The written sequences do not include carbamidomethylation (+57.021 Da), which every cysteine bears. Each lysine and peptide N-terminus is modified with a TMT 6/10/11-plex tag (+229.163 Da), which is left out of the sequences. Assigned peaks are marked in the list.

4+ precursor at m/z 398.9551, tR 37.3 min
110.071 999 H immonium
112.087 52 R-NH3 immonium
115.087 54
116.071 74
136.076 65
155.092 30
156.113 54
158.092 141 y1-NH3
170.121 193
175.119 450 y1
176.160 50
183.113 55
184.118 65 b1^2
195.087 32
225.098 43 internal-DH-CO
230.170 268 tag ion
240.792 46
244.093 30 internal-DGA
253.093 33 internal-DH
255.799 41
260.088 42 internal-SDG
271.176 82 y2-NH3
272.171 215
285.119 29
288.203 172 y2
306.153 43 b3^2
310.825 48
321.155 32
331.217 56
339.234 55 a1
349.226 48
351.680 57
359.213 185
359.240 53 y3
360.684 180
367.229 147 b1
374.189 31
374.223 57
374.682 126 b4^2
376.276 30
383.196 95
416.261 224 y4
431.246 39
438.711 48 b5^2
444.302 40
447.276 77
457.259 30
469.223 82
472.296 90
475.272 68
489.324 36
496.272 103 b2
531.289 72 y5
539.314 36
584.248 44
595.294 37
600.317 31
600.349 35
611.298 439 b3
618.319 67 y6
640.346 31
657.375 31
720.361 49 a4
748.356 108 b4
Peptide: HEDHQVSDGALR (firm, 99%)
PTMs: only the fixed ones
Chemical formula: C63[13C]4H106N21[15N]O23
Calculated mass: 1591.7906 Da
Mass error: +0.5 ppm
Backbone bonds with an ion: 11 of 11
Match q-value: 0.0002
Protein: E3 ubiquitin-protein ligase HECTD1 (HECTD1, Q9ULT8)
Organism: Homo sapiens
Order not fixed by the main ion series: none

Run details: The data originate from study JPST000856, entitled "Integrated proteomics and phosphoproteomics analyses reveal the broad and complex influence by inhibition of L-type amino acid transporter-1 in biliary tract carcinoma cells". Taxonomy: Homo sapiens. Recorded for this sample: strain: KKU-213; material: biliary tract cancer cells; extract: whole proteome. The peptides result from digestion with trypsin. Instrument = Q Exactive.